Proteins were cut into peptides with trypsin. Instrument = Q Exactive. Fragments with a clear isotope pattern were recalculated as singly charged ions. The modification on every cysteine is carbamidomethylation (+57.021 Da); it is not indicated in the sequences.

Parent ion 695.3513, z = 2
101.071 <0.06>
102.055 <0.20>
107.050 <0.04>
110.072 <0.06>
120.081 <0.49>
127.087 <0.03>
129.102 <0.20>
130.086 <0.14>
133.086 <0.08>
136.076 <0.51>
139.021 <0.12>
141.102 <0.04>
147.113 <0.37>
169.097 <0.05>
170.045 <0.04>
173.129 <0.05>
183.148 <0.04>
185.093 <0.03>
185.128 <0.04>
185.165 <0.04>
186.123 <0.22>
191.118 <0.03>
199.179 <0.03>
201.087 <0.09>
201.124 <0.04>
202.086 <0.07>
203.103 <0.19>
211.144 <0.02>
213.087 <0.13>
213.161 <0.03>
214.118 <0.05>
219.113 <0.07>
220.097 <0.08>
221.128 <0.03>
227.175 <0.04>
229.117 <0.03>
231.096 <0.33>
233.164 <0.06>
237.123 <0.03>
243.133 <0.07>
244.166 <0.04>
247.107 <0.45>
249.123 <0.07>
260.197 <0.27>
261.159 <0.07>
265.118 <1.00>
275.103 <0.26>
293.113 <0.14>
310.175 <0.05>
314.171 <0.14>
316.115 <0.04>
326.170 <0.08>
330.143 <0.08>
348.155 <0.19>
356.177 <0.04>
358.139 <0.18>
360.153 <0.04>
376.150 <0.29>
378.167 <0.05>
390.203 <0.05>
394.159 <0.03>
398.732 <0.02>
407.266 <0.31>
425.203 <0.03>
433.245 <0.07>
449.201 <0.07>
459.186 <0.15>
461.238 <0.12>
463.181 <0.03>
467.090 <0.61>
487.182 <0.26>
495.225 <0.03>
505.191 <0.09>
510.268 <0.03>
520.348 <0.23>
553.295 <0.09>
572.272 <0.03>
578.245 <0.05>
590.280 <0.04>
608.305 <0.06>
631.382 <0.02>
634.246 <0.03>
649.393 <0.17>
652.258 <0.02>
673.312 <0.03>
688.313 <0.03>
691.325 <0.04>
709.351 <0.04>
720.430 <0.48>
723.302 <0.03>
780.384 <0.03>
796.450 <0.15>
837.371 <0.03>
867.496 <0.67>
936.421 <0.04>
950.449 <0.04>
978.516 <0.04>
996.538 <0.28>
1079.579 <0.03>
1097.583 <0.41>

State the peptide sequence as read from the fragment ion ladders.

Charge 2+ and m/z 695.3513 put the neutral mass of the precursor at 1388.688 Da.

y series (read from the C-terminus; start 19.018, water plus a proton):
y1 147.113: +128.095 = K
y2 260.197: +113.084 = L/I
y3 407.266: +147.069 = F
y4 520.348: +113.082 = L/I
y5 649.393: +129.045 = E
y6 720.430: +71.037 = A
y7 867.496: +147.066 = F
y8 996.538: +129.042 = E
y9 1097.583: +101.045 = T
From the last y ion up to MH+: 292.11 = a gap consistent with E + Y

b ions: N-terminus first, starting mass one proton (1.007):
b2 293.113: +292.106 = a gap consistent with E + Y
b3 394.159: +101.046 = T

Combined: [292.106 Da]TEFAELFLK. These steps give only the mass of each gap. L is written for L/I.

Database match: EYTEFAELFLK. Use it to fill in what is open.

292.106 Da is EY, whose residues add up to 292.106.
Its calculated mass is 1388.686 Da, and the precursor gives 1388.688.

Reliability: 99%
Assignments: a2 at 265.12; y7 at 867.50; immonium Y at 136.08; immonium F at 120.08; y6 at 720.43; y9 at 1097.58; y1 at 147.11; int TE at 231.10; y3 at 407.27; b3-H2O at 376.15; y8 at 996.54; y2 at 260.20; b2-H2O at 275.10; y4 at 520.35; a1 at 102.06; y1-H2O at 129.10; int TE-CO at 203.10; int EFA at 348.16; y5 at 649.39; y1-NH3 at 130.09; b2 at 293.11; int AEL at 314.17; int TE-H2O at 213.09; int FAEL at 461.24; int AE at 201.09; b4-H2O at 505.19; int EFA-H2O at 330.14; int EL at 243.13; int FA at 219.11; int LF at 261.16; int TEFA at 449.20; int LF-CO at 233.16; int ELF at 390.20; int TEF at 378.17; int TEF-H2O at 360.15; b3 at 394.16; y9-H2O at 1079.58; int FA-CO at 191.12; b6-H2O at 723.30; b5-H2O at 652.26; y5-H2O at 631.38